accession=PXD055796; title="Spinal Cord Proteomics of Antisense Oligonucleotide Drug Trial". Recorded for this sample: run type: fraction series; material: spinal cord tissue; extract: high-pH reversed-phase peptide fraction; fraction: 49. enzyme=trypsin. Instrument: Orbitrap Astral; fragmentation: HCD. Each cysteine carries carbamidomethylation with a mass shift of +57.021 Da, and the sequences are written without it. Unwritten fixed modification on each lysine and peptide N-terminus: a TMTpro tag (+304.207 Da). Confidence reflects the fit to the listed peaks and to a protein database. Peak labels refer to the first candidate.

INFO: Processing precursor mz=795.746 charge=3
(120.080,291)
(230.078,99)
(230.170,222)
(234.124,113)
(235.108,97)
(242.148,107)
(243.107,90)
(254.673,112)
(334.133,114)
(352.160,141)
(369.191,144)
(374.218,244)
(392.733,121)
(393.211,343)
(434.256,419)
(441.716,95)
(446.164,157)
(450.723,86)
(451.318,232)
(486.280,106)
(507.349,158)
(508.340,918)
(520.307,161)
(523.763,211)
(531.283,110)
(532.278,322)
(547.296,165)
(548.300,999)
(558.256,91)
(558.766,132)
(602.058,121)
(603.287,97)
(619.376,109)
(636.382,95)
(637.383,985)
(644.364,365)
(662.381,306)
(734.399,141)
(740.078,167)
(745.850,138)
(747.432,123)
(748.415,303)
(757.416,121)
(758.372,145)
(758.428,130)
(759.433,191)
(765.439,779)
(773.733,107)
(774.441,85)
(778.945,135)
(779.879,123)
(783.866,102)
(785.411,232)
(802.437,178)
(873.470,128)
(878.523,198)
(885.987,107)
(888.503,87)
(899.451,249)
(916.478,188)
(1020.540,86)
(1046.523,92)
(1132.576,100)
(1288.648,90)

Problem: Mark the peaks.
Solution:
  451.318 y1 +K
  508.340 y2 +G
  254.673 y2 2+
  637.383 y3 +E
  765.439 y4 +Q
  878.523 y5 +L
  434.256 b1 +E
  548.300 b2 +N
  802.437 b4 +PR[+0.9840]
  916.478 b5 +N
  532.278 b6 2+ +F
  619.376 y3-H2O
  747.432 y4-H2O
  748.415 y4-NH3
  374.218 y4-H2O 2+
  785.411 b4-NH3
  393.211 b4-NH3 2+
  899.451 b5-NH3
  1046.523 b6-NH3
  523.763 b6-NH3 2+
  1132.576 b7-H2O
  520.307 a2
  774.441 a4
  230.078 internal DN
  235.108 internal FS
  242.148 internal QL
  243.107 internal NQ
  603.287 internal PR[+0.9840]NFS
  120.080 imm. F

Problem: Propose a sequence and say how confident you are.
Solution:
1) ENPR[+0.9840]NFSDNQLQEGK [90%]

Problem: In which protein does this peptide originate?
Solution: Transgelin-2 (TAGLN2, P37802), residues 157 to 171.